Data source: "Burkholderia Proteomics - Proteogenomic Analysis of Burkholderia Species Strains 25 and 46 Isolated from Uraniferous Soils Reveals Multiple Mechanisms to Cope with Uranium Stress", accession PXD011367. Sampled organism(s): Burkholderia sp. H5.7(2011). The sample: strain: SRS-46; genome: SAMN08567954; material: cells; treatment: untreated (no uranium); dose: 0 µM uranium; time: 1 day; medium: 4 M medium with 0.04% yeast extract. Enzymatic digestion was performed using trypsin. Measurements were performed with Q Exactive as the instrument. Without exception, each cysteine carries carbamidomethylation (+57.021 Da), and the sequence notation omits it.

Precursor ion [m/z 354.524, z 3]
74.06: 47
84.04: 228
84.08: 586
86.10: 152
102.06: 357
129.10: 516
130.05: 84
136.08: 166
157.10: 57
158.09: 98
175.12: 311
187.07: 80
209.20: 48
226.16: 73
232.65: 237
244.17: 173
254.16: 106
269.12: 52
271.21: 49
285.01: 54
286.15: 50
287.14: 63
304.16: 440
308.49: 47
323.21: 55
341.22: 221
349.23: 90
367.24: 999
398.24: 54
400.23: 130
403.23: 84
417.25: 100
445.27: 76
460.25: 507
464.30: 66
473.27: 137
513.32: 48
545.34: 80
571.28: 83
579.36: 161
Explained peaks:
175.12	y(1) +R
304.16	y(2) +E
403.23	y(3) +V
460.25	y(4) +G
473.27	b(5)
158.09	y(1)-17
286.15	y(2)-18
287.14	y(2)-17
571.28	y(5)-18
398.24	b(4)-18
445.27	a(5)
84.04	imm. E-18
84.08	imm. K-17
86.10	imm. L/I
102.06	imm. E
Top candidate: KISSGEGVER
Confidence: high, 99%
Also possible: none close
PTMs: none
Explained intensity: 46%
Neutral mass: 1060.550 Da
Residues whose order the peaks leave open: K1-G5